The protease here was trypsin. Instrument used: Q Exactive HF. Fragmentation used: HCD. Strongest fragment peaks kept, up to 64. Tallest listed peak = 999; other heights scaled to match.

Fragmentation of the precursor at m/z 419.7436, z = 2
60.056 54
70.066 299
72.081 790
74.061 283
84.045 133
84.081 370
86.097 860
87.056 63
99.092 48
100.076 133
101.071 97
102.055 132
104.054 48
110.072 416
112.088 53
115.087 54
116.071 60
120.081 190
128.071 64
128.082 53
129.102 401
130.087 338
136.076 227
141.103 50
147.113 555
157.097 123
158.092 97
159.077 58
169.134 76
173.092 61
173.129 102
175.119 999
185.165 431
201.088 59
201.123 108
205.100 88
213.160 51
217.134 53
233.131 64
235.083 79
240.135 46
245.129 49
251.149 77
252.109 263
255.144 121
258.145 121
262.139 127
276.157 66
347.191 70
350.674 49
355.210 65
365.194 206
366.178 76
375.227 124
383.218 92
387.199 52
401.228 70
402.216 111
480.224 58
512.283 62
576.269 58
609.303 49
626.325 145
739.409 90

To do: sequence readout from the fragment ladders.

The precursor ion (m/z 419.7436, charge 2+) has a neutral mass of 837.473 Da.

y ions read from the C-terminal end; the starting point is water plus a proton (19.018):
y1 147.113: +128.095 = K
y2 262.139: +115.026 = D
y3 375.227: +113.088 = L/I
y4 512.283: +137.056 = H
y5 626.325: +114.042 = N
y6 739.409: +113.084 = L/I
From: last y ion; to: whole peptide (MH+); difference: 99.07 = V

Peptide: VINHLDK | calculated mass: 837.471 Da. These steps cannot tell L from I.

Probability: 0.99
Annotated peaks: imm L/I at 86.097, imm V at 72.081, y1 at 147.113, a2 at 185.165, imm H at 110.072, y1-H2O at 129.102, imm K-NH3 at 84.081, y1-NH3 at 130.087, internal INH at 365.194, y5 at 626.325, y2 at 262.139, y3 at 375.227, y6 at 739.409, internal HLD at 366.178, imm N at 87.056, y4 at 512.283, internal NHLD at 480.224, b2 at 213.160, y5-NH3 at 609.303